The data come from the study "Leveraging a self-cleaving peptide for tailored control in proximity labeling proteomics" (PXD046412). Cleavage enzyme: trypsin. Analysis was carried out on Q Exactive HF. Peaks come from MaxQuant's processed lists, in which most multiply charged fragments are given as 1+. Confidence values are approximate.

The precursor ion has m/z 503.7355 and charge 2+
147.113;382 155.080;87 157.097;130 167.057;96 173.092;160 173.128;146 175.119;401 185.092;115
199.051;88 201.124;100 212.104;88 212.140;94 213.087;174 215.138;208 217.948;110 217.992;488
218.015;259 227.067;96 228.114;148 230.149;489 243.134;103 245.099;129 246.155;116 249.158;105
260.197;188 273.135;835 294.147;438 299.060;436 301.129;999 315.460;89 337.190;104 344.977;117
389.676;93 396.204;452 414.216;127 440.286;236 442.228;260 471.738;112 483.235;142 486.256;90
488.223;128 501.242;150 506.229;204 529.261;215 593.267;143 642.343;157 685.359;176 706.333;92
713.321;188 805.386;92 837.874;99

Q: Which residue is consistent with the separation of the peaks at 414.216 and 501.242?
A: It works out to 87.026, which fits serine (S) (residue mass 87.032).

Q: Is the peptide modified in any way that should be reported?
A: Yes. What should be reported: oxidation on M7.

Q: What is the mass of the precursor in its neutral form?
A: With 1.00728 as the proton mass, (m/z − 1.00728) × 2 = 1005.456 Da.

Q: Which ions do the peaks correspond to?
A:
| m/z | ion |
|---|---|
| 147.113 | y1 |
| 294.147 | y2 |
| 506.229 | y4 |
| 593.267 | y5 |
| 706.333 | y6 |
| 301.129 | b2 |
| 414.216 | b3 |
| 501.242 | b4 |
| 713.321 | b6 |
| 230.149 | y2-CH4SO |
| 442.228 | y4-CH4SO |
| 488.223 | y4-H2O |
| 529.261 | y5-CH4SO |
| 642.343 | y6-CH4SO |
| 396.204 | b3-H2O |
| 483.235 | b4-H2O |
| 273.135 | a2 |
| 471.738 | prec-CH4SO²⁺ |
| 157.097 | int(SP-CO) |
| 173.128 | int(IS-CO) |
| 185.092 | int(SP) |
| 201.124 | int(IS) |
| 213.087 | int(PD) |

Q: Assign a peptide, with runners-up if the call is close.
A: HYISPDM(ox)K, 0.98

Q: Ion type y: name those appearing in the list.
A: y1, y2, y4, y5 and y6.